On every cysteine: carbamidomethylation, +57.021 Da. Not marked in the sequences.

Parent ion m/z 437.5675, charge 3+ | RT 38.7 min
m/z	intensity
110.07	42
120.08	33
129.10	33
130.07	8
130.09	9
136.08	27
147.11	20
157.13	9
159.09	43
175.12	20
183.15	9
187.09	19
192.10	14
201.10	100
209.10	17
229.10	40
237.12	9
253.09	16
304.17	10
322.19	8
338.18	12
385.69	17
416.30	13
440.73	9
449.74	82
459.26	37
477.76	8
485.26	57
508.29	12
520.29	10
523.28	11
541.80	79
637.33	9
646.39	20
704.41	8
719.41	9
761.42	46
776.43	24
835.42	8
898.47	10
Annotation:
ion	m/z
y1	147.11
y3	416.30
y5	646.39
y6	761.42
y7	898.47
y7^2+	449.74
y8^2+	485.26
y9^2+	541.80
b1	229.10
y1-H2O	129.10
y1-NH3	130.09
y7-H2O^2+	440.73
a1	201.10
int(AH)	209.10
int(HD)	253.09
int(IAH)	322.19
imm(H)	110.07
imm(W)	159.09
What it could be: {"(ac)-WIAHDTEIRK": "99%"}
Mods: acetylation on the N-terminus
Intensity explained: 67%
From protein: Gigaxonin (GAN, Q9H2C0)
Organism: Homo sapiens
Order not shown by the fragments: T6-E7, I8-R9

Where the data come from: Species of origin: Homo sapiens. The digesting enzyme was trypsin. Fragmentation type: HCD.